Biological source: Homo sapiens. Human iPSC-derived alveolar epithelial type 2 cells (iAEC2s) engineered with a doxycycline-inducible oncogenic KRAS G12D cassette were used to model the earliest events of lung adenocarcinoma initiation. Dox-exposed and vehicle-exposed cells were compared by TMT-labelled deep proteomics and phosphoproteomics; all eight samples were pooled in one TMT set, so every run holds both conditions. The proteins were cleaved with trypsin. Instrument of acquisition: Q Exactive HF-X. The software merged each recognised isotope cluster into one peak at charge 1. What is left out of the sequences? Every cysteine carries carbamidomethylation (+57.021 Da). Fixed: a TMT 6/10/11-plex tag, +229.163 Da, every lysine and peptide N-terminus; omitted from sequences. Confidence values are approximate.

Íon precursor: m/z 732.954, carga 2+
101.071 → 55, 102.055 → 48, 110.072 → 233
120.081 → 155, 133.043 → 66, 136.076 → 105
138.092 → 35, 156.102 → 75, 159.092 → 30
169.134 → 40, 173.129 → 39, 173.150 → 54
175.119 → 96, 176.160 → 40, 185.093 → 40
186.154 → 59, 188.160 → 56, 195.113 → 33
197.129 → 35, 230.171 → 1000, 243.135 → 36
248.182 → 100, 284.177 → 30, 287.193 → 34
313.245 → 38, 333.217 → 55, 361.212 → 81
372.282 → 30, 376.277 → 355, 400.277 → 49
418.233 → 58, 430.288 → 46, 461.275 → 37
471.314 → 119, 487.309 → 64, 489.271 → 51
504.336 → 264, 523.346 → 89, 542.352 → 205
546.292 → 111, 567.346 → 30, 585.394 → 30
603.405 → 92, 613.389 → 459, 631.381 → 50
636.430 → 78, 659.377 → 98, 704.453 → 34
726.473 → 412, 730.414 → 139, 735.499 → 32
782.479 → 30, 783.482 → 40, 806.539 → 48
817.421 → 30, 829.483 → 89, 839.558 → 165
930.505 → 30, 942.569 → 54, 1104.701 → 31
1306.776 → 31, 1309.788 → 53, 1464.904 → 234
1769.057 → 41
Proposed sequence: MGAGIAVLFK (0.99)
Molecular formula: C63[13C]8H119N13[15N]2O15S | Matched intensity: 44% | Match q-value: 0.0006 | From protein: ADP-ribose glycohydrolase OARD1 (OARD1, Q9Y530) | Protein positions: 40-49 | Protein's organism: Homo sapiens | Observed mass: 1463.893 Da | Order taken from the database: none
Peak identities: immonium F 120.081, tag ion 230.171, a1 333.217, b1 361.212, y1 376.277, b2 418.233, a3 461.275, b3 489.271, y2 523.346, b4 546.292, a5 631.381, y3 636.430, b5 659.377, b6 730.414, y4 735.499, y5 806.539, b7 829.483, b8 942.569, y9 1104.701, precursor 1464.904